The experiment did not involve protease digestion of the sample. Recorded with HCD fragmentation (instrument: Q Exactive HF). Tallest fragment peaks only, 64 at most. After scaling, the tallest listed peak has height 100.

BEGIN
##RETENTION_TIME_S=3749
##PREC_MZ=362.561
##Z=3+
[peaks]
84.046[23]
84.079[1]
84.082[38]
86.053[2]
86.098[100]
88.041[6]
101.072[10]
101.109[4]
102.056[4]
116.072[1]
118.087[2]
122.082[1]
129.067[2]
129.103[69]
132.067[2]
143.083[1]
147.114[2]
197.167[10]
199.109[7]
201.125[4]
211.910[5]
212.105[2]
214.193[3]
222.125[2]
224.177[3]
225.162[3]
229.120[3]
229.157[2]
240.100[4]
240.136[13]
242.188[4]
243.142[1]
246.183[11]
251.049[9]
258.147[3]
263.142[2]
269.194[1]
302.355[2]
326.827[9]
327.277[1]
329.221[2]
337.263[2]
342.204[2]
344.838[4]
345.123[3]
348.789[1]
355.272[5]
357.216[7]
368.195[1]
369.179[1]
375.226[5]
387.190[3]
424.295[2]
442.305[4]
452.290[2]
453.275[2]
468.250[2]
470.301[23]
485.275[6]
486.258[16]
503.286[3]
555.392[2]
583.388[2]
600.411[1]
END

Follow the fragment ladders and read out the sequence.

The precursor, m/z 362.561 with charge state 3+, has neutral mass 1084.661 Da.

Stepping through the y ions from the C-terminus, beginning from water plus a proton (19.018):
y1 118.087: +99.069 = V
y2 246.183: +128.096 = K
y3 375.226: +129.043 = E
y4 503.286: +128.060 = Q
Going from the last y ion to the whole peptide (MH+): 582.38 = an unread stretch

b series | from N-terminus | start H+ (1.007):
b2 242.188: +241.181 = a gap (could be K + L/I, in either order)
b3 355.272: +113.084 = L/I
b4 470.301: +115.029 = D
b5 583.388: +113.087 = L/I

These steps get as far as <241.181>LDLQEKV, leaving the gaps open. Read L as L or I.

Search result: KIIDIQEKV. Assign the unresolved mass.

- KI: calculated 241.179, observed 241.181
Its calculated mass is 1084.649 Da, and the precursor gives 1084.661.

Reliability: very strong, 99%
Peaks accounted for:
84.046,immonium E-H2O
84.082,immonium K-NH3
86.098,immonium L/I
88.041,immonium D
101.072,immonium Q
101.109,a_1
102.056,immonium E
118.087,y_1
201.125,internal-ID-CO
214.193,a_2
224.177,b_2-H2O
225.162,b_2-NH3
229.120,internal-ID
229.157,y_2-NH3
240.136,internal-EK-H2O
242.188,b_2
243.142,y_4-H2O^2
246.183,y_2
258.147,internal-EK
327.277,a_3
337.263,b_3-H2O
342.204,internal-IID
355.272,b_3
357.216,y_3-H2O
375.226,y_3
442.305,a_4
452.290,b_4-H2O
453.275,b_4-NH3
470.301,b_4
485.275,y_4-H2O
486.258,y_4-NH3
503.286,y_4
555.392,a_5
583.388,b_5